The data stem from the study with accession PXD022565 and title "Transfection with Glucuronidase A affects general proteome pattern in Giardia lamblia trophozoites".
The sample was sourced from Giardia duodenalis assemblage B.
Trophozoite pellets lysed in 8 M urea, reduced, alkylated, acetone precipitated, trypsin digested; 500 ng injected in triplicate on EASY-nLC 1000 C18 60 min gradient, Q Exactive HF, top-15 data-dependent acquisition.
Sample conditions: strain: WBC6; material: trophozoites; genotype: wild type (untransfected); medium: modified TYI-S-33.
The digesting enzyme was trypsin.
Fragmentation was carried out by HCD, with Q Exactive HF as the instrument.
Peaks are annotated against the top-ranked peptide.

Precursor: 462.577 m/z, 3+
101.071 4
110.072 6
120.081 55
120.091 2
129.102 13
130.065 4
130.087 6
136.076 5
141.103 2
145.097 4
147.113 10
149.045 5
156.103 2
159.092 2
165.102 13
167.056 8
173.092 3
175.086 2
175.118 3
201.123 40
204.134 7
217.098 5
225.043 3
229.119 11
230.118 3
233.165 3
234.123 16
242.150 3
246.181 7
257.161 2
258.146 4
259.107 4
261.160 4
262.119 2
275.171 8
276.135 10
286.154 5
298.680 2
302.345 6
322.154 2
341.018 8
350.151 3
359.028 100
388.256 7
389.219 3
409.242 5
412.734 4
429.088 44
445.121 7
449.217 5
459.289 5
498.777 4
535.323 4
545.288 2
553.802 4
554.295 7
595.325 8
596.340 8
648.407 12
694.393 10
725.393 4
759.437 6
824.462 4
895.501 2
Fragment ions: 147.11 (y1) | 204.13 (y2) | 275.17 (y3) | 388.26 (y4) | 459.29 (y5) | 298.68 (y6^2) | 725.39 (y7) | 824.46 (y8) | 412.73 (y8^2) | 895.50 (y9) | 498.78 (y10^2) | 262.12 (b2) | 129.10 (y1-H2O) | 130.09 (y1-NH3) | 257.16 (y3-H2O) | 258.15 (y3-NH3) | 553.80 (y11-H2O^2) | 554.30 (y11-NH3^2) | 234.12 (a2) | 242.15 (int. LAG) | 101.07 (imm(Q)) | 110.07 (imm(H)) | 120.08 (imm(F))
Peptide candidates:
* NFQTAVEHALAGK, confident, 99%
PTMs: none
Chemical formula: C61H96N18O19
Theoretical neutral mass: 1384.7099 Da
Intensity explained: 32%
Bond coverage: 11 of 12
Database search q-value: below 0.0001
Organism: Giardia duodenalis
Precursor neutral mass: 1384.709 Da
Residues the ladder does not order: N1-F2